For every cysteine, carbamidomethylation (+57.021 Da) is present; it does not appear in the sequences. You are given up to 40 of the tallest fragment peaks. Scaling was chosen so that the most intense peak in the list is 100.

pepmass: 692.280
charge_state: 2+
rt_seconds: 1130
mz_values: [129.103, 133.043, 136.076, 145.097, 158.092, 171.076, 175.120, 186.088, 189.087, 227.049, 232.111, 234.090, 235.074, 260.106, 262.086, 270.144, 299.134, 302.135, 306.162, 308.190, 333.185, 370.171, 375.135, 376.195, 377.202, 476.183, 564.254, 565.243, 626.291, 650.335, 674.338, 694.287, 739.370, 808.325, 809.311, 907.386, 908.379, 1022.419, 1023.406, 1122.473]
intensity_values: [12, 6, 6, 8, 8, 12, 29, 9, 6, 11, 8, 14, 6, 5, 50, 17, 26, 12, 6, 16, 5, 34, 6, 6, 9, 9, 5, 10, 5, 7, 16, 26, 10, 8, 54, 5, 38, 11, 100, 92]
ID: none found
Measured neutral mass: 1382.545 Da

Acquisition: This one is from Homo sapiens. Recorded for this sample: material: laser-microdissected glomeruli (FFPE kidney biopsy). Proteins were digested with trypsin.